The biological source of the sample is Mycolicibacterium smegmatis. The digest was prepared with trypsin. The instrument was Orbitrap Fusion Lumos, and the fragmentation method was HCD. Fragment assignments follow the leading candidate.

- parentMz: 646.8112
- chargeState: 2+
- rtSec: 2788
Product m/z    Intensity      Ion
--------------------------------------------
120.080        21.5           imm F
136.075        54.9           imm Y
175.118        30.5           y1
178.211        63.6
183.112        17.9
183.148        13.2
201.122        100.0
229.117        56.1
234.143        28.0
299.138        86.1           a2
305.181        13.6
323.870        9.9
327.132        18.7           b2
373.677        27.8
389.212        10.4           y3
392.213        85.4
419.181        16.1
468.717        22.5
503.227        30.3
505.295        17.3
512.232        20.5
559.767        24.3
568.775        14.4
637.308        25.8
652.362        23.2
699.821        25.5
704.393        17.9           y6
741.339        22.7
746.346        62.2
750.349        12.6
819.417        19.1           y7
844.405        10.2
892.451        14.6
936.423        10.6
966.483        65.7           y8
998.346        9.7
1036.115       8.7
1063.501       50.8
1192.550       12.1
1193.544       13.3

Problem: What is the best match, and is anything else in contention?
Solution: YYFDTTLVDR
ID confidence: confident
Runners-up: none close

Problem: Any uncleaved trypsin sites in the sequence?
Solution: No missed cleavages.

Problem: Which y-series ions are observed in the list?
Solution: y1, y3, y6, y7 and y8.